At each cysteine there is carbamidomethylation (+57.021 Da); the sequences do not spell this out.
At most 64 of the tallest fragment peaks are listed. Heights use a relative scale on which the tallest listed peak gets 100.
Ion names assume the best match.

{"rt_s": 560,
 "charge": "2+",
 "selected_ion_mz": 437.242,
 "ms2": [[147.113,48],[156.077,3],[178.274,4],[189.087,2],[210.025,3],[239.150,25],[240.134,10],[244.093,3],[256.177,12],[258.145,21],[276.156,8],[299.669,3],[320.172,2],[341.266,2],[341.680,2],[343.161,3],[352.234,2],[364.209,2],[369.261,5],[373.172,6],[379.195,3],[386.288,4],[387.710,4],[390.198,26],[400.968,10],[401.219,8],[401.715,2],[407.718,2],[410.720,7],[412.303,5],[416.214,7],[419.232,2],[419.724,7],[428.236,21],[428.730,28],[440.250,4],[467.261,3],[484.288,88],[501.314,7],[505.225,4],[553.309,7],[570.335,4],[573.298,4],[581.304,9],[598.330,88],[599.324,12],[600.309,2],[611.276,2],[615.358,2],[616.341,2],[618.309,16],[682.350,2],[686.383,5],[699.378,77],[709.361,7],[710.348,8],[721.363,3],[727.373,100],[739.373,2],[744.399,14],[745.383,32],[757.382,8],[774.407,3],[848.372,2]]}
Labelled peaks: 147.11 y1 | 276.16 y2 | 390.20 y3 | 505.23 y4 | 618.31 y5 | 774.41 y6 | 387.71 y6++ | 256.18 b2 | 369.26 b3 | 484.29 b4 | 598.33 b5 | 299.67 b5++ | 727.37 b6 | 258.15 y2-H2O | 373.17 y3-NH3 | 757.38 y6-NH3 | 379.20 y6-NH3++ | 239.15 b2-NH3 | 352.23 b3-NH3 | 467.26 b4-NH3 | 581.30 b5-NH3 | 709.36 b6-H2O | 710.35 b6-NH3 | 341.27 a3 | 570.34 a5 | 699.38 a6 | 428.24 precursor-H2O++ | 428.73 precursor-NH3++ | 244.09 int NE | 343.16 int LDN
Likeliest peptide: VRLDNEK
Certainty: 0.99
Modified residues: none | Elemental formula: C36H64N12O13 | Calculated monoisotopic mass: 872.4716 Da | Bond coverage: 6 of 6 | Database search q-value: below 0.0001 | Measured neutral mass: 872.469 Da | Order not shown by the fragments: none

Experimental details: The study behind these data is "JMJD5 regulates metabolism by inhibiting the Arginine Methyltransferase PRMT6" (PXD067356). Organisms in this study: Homo sapiens and Mus musculus. Conditions of this sample: genotype: JMJD5 catalytically dead mutant. Protease for the digest: trypsin. These are HCD spectra acquired on Orbitrap Fusion Lumos.